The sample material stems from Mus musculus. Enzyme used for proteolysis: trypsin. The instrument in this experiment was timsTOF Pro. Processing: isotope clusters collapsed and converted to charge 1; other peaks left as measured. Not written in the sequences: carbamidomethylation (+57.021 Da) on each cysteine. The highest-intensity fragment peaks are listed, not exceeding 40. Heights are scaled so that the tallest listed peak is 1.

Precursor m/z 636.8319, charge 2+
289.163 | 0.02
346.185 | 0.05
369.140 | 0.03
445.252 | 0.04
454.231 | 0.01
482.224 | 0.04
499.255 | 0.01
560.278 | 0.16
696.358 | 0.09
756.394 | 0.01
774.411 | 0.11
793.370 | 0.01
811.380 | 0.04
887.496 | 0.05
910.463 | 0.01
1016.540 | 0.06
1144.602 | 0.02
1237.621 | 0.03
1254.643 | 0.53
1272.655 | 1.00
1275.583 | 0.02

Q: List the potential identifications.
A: QQELK[+86.0368]DVGNR, 90%

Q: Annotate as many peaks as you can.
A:
- y2, 289.16
- y3, 346.19
- y4, 445.25
- y5, 560.28
- y6, 774.41
- y7, 887.50
- y8, 1016.54
- y9, 1144.60
- b4, 499.26
- y6-H2O, 756.39
- b3-NH3, 369.14
- b4-NH3, 482.22
- b5-NH3, 696.36
- b6-NH3, 811.38
- b7-NH3, 910.46
- prec, 1272.66

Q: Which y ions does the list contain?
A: y2, y3, y4, y5, y6, y7, y8 and y9.

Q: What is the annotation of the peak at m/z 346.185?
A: mz=346.185; ion=y3; description=the last 3 residues (GNR), charge 1+

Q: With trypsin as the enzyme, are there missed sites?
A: No missed sites.

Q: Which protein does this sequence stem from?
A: Catenin alpha-1 (Ctnna1, P26231), residues 195 to 204.